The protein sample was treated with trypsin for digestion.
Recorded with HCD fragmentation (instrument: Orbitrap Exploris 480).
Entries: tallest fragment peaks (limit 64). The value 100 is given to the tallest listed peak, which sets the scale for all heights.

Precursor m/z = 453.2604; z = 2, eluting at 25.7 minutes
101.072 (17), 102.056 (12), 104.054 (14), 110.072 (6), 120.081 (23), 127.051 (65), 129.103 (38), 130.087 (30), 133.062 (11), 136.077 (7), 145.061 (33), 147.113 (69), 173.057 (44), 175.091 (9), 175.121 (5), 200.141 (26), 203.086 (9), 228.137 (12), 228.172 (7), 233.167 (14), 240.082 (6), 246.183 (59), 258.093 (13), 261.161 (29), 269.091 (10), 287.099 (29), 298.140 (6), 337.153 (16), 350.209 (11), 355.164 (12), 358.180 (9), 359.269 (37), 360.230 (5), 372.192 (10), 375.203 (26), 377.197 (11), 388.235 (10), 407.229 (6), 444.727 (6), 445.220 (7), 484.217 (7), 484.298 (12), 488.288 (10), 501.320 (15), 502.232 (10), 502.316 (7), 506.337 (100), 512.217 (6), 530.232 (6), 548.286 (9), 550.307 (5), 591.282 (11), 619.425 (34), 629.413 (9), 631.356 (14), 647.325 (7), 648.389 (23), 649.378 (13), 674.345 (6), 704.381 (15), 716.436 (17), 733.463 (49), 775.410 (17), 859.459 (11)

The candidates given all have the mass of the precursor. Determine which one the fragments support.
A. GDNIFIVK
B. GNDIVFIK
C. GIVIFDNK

The answer is A, GDNIFIVK.

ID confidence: firm
Fragment ions: {"120.081": "Imm-F", "129.103": "y1-H2O", "130.087": "y1-NH3", "145.061": "a2", "147.113": "y1", "173.057": "b2", "200.141": "internal NI-CO", "228.137": "internal NI", "228.172": "y2-H2O", "233.167": "internal IF-CO", "246.183": "y2", "261.161": "internal IF", "269.091": "b3-H2O", "287.099": "b3", "359.269": "y3", "360.230": "internal FIV", "375.203": "internal NIF", "488.288": "internal NIFI", "506.337": "y4", "530.232": "b5-NH3", "619.425": "y5", "716.436": "y6-NH3", "733.463": "y6"}